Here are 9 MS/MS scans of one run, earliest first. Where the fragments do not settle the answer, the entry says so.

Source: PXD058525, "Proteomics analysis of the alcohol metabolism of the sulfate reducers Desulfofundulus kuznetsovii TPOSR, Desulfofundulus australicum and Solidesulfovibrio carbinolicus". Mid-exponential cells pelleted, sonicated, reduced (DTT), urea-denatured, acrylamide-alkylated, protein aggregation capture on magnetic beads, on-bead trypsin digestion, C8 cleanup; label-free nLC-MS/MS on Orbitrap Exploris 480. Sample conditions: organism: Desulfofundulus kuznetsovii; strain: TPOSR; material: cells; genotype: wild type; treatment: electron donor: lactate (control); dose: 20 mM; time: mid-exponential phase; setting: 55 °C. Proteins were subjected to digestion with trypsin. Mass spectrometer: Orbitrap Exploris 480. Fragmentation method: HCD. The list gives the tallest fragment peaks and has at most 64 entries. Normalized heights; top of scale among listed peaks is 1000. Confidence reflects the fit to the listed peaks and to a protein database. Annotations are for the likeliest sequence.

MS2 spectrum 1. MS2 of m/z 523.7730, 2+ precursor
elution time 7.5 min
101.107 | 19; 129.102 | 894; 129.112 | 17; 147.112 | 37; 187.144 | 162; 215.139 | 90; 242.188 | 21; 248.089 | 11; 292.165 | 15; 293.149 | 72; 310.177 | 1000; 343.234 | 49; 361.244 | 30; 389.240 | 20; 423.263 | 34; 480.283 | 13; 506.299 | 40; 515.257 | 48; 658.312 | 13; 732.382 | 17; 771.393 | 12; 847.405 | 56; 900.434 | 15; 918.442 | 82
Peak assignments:
147.112 → y1 +K
389.240 → y3 +LE
732.382 → y6 +VED
847.405 → y7 +D
918.442 → y8 +A
658.312 → b6
771.393 → b7 +L
900.434 → b8 +E
129.102 → y1-H2O
101.107 → a1
515.257 → precursor-NH3²⁺
Shortlist:
#1 KADVEDLEK (very likely)
Chemical formula: C44H75N11O18; Monoisotopic mass: 1045.5292 Da

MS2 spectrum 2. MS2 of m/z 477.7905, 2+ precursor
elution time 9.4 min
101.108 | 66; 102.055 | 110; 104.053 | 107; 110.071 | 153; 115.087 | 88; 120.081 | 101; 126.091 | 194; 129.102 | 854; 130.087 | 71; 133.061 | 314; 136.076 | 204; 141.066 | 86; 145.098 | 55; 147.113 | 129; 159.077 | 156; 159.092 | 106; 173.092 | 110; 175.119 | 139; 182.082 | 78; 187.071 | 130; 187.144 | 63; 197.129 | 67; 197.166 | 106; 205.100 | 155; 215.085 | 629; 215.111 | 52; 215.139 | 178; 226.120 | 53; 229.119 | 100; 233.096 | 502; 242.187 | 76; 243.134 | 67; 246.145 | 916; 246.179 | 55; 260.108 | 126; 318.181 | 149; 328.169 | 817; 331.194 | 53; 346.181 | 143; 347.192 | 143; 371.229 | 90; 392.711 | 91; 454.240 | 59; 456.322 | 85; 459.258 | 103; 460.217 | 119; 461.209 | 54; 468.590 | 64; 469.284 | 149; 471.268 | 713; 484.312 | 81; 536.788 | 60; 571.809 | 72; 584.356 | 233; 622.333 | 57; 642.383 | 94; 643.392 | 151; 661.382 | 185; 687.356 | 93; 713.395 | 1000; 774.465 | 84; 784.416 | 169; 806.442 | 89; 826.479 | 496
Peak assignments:
175.119 → y1 +R
471.268 → y5
584.356 → y6 +I
713.395 → y7 +E
826.479 → y8 +I
242.187 → b2 +KI
371.229 → b3 +E
484.312 → b4 +I
454.240 → y5-NH3
101.108 → a1
456.322 → a4
226.120 → int. PAG
102.055 → imm. E
Shortlist:
#1 KIEIPAGAR (near certain)
Chemical formula: C42H75N13O12; Monoisotopic mass: 953.5658 Da

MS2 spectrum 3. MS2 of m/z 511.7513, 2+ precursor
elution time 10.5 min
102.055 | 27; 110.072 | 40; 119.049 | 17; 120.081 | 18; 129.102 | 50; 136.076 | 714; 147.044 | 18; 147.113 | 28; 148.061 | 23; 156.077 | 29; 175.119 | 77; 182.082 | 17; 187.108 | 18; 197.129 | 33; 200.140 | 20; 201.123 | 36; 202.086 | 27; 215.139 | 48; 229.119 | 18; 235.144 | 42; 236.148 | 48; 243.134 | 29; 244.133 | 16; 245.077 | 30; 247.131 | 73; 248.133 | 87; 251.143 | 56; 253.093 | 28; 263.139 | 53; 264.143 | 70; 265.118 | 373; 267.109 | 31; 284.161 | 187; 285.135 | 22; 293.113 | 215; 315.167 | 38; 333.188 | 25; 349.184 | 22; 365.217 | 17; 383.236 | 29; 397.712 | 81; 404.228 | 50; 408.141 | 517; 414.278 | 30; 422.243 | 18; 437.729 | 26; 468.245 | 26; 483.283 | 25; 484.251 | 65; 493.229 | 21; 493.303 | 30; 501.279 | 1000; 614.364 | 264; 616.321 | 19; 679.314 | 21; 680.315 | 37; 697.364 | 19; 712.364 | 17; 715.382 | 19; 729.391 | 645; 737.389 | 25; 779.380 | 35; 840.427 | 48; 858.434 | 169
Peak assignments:
175.119 → y1 +R
333.188 → y3 +SA
404.228 → y4 +A
501.279 → y5 +P
251.143 → y5²⁺
614.364 → y6 +L
729.391 → y7 +D
858.434 → y8 +E
293.113 → b2 +YE
408.141 → b3 +D
484.251 → y5-NH3
712.364 → y7-NH3
840.427 → y8-H2O
265.118 → a2
201.123 → int. DL-CO
229.119 → int. DL
245.077 → int. ED
102.055 → imm. E
136.076 → imm. Y
Shortlist:
#1 YEDLPASAR with an M+1 precursor (very likely)
Chemical formula: C44H68N12O16; Monoisotopic mass: 1020.4876 Da

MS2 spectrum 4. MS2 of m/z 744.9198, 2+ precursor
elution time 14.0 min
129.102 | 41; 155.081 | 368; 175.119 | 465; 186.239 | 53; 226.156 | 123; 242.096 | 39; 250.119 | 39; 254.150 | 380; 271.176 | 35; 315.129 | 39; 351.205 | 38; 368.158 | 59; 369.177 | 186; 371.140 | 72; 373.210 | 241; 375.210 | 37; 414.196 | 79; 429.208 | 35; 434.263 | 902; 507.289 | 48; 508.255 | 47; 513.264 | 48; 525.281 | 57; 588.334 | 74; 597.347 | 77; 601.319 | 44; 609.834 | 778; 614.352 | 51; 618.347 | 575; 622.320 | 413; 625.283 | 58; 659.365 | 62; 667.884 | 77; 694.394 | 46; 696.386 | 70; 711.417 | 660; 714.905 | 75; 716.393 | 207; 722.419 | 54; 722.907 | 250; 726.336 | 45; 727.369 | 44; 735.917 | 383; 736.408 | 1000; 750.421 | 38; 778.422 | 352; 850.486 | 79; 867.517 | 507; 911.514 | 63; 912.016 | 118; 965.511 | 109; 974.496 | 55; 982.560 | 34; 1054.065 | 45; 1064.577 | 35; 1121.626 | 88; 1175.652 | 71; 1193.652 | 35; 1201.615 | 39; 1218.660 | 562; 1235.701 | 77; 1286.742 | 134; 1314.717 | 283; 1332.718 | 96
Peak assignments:
175.119 → y1 +R
711.417 → y6
867.517 → y7 +R
434.263 → y7²⁺
618.347 → y11²⁺
667.884 → y12²⁺ +V
696.386 → y13²⁺ +G
155.081 → b2 +PG
254.150 → b3 +V
351.205 → b4 +P
507.289 → b6 +GV
622.320 → b7 +D
778.422 → b8 +R
601.319 → b12²⁺
1314.717 → b13 +L
271.176 → y2-NH3
694.394 → y6-NH3
850.486 → y7-NH3
965.511 → y8-NH3
1064.577 → y9-NH3
1218.660 → y11-NH3
609.834 → y11-NH3²⁺
659.365 → y12-NH3²⁺
226.156 → a3
735.917 → precursor-H2O²⁺
736.408 → precursor-NH3²⁺
369.177 → int. PGVD
525.281 → int. PGVDR
Shortlist:
#1 PGVPGVDRPPTQLR (near certain)
Chemical formula: C65H109N21O19; Monoisotopic mass: 1487.8209 Da

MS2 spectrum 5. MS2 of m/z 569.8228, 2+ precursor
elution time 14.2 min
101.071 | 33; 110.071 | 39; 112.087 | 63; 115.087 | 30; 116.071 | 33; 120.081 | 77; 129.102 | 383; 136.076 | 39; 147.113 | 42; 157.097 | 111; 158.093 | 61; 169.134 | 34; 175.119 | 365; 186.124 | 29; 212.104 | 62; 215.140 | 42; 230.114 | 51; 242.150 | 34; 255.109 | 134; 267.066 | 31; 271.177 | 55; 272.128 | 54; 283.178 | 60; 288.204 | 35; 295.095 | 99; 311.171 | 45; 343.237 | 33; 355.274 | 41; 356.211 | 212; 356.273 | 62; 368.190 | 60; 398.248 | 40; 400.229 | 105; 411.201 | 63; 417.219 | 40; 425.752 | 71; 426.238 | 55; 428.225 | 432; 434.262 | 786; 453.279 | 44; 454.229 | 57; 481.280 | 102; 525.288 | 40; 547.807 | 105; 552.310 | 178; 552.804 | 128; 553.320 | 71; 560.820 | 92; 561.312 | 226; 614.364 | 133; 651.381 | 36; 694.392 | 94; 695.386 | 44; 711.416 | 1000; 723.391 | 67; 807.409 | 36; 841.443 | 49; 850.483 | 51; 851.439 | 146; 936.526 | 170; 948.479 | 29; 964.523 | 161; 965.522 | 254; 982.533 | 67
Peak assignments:
175.119 → y1 +R
288.204 → y2 +L
614.364 → y5 +PTQ
711.416 → y6 +P
356.211 → y6²⁺
434.262 → y7²⁺ +R
157.097 → b2 +GV
272.128 → b3 +D
428.225 → b4 +R
851.439 → b8
964.523 → b9 +L
158.093 → y1-NH3
271.177 → y2-NH3
694.392 → y6-NH3
850.483 → y7-NH3
425.752 → y7-NH3²⁺
965.522 → y8-NH3
411.201 → b4-NH3
417.219 → b8-H2O²⁺
129.102 → a2
400.229 → a4
936.526 → a9
560.820 → precursor-H2O²⁺
561.312 → precursor-NH3²⁺
212.104 → int. TQ-H2O
230.114 → int. TQ
242.150 → int. QL
101.071 → imm. Q
112.087 → imm. R-NH3
Shortlist:
#1 GVDRPPTQLR (near certain)
Chemical formula: C48H83N17O15; Monoisotopic mass: 1137.6255 Da

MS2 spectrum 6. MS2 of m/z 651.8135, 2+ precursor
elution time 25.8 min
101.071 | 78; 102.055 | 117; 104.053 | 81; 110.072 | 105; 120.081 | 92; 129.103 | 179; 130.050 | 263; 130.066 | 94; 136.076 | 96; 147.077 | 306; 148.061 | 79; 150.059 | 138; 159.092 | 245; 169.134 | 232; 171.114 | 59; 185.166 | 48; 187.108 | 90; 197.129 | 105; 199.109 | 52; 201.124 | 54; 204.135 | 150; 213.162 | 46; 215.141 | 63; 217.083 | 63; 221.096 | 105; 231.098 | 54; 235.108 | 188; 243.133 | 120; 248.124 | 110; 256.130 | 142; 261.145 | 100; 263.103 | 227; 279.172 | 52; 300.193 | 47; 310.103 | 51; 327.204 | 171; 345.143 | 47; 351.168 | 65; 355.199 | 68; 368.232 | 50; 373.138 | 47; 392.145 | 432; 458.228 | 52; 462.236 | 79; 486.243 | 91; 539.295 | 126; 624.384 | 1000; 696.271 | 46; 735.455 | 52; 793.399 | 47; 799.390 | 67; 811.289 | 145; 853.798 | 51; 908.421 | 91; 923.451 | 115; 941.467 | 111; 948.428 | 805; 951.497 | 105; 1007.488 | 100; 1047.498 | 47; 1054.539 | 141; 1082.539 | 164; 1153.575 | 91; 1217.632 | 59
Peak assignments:
150.059 → y1 +M
221.096 → y2 +A
948.428 → y8
1047.498 → y9 +V
256.130 → b3 +TGP
355.199 → b4 +V
951.497 → b9
1082.539 → b10 +M
1153.575 → b11 +A
327.204 → a4
1054.539 → a10
104.053 → imm. M
Shortlist:
#1 TGPVPDRDLMAM (likely)

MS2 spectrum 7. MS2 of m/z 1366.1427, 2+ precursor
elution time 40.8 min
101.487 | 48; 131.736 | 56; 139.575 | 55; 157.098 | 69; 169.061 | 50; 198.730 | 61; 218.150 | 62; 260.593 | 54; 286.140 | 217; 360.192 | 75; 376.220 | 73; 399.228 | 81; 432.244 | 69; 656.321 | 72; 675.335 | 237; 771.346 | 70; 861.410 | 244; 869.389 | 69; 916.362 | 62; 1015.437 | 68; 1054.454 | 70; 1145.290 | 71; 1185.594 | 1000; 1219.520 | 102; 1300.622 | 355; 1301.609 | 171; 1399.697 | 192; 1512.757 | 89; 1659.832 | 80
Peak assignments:
218.150 → y2 +AK
432.244 → y4 +DV
675.335 → y6 +NE
861.410 → y7 +W
1185.594 → y10 +PNL
1300.622 → y11 +D
1399.697 → y12 +V
1512.757 → y13 +I
1659.832 → y14 +F
157.098 → b2 +GV
286.140 → b3 +E
399.228 → b4 +I
656.321 → b6 +EQ
771.346 → b7 +D
1015.437 → b9 +ED
1219.520 → b11 +GF
Shortlist:
#1 GVEIEQDEDGFIVDPNLWNEDVAK (near certain)
Chemical formula: C120H179N29O44; Monoisotopic mass: 2730.2661 Da

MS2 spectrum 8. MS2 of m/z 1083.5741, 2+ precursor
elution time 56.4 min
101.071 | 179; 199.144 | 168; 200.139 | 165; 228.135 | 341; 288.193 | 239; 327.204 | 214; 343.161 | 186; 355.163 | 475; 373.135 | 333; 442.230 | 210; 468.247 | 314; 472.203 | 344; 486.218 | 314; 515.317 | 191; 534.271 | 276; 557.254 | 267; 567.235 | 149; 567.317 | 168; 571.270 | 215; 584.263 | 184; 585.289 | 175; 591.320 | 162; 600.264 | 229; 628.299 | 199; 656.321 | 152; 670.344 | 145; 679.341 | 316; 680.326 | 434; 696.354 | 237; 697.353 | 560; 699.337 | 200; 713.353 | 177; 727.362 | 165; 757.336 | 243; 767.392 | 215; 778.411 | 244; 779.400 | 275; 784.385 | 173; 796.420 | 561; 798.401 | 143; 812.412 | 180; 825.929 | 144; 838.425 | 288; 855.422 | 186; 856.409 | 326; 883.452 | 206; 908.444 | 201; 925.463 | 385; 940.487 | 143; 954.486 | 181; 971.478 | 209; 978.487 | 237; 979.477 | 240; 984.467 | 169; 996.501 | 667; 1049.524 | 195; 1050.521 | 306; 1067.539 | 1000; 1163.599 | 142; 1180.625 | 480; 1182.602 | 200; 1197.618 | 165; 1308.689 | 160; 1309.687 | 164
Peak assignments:
288.193 → y3 +VGL
515.317 → y5 +QV
584.263 → b5
697.353 → b6 +I
796.420 → b7 +V
925.463 → b8 +E
996.501 → b9 +A
1067.539 → b10 +A
1180.625 → b11 +L
1308.689 → b12 +Q
567.235 → b5-NH3
679.341 → b6-H2O
680.326 → b6-NH3
778.411 → b7-H2O
779.400 → b7-NH3
908.444 → b8-NH3
978.487 → b9-H2O
979.477 → b9-NH3
1049.524 → b10-H2O
1050.521 → b10-NH3
1163.599 → b11-NH3
101.071 → a1
199.144 → int. VV
200.139 → int. VQ-CO
228.135 → int. VQ
327.204 → int. VQV
343.161 → int. DVQ
355.163 → int. PEQ
373.135 → int. QED
442.230 → int. ALQE
468.247 → int. PEQI
472.203 → int. QEDV
486.218 → int. LQED
567.317 → int. PEQIV
696.354 → int. PEQIVE
1309.687 → b12 isotope
Shortlist:
#1 QTPEQIVEAALQEDVQVVGL (near certain)
Chemical formula: C94H156N24O34; Monoisotopic mass: 2165.1216 Da

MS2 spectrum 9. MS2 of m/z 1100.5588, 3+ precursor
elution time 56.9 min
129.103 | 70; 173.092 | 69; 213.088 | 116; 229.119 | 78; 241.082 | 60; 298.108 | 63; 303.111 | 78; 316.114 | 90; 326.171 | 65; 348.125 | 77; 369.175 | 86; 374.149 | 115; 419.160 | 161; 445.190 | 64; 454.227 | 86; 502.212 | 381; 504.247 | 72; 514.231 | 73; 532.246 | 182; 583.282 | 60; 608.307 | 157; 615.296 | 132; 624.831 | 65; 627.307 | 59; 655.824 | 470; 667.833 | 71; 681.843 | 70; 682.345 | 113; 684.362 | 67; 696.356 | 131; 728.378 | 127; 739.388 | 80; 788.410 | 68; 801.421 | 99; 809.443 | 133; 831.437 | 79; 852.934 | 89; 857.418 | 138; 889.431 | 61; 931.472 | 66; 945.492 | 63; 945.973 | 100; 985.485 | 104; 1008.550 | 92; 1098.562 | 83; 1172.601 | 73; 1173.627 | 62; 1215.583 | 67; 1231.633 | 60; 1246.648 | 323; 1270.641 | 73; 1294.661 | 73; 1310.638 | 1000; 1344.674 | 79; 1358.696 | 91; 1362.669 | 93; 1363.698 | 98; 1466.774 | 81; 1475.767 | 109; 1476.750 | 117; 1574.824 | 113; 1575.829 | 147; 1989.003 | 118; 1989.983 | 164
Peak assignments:
303.111 → y2 +HM(ox)
374.149 → y3 +A
445.190 → y4 +A
502.212 → y5 +G
615.296 → y6 +I
728.378 → y7 +L
857.418 → y8 +E
985.485 → y9 +Q
1098.562 → y10 +I
1310.638 → y12 +PD
655.824 → y12²⁺
173.092 → b2 +AT
419.160 → b4 +MD
532.246 → b5 +I
1215.583 → b11
608.307 → b11²⁺
1362.669 → b12 +F
681.843 → b12²⁺
1475.767 → b13 +L
1574.824 → b14 +V
1989.003 → b18
1246.648 → y12-CH4SO
696.356 → y13-H2O²⁺
514.231 → b5-H2O
627.307 → b6-H2O
1344.674 → b12-H2O
504.247 → a5
213.088 → int. PD
229.119 → int. DI
316.114 → int. EEG
326.171 → int. PDI
348.125 → int. TMD
369.175 → int. GVPD
454.227 → int. PDIQ
682.345 → b12²⁺ isotope
1575.829 → b14 isotope
Shortlist:
#1 ATMDIIDGIERFLVEEGVPDIQELIGAAHM(ox) with an M+1 precursor (likely)
#2 ATMDIIDGIERFLVEEGVPDIQELIGAAH(ox)M with an M+1 precursor (long shot)
These differ only in where the modification sits.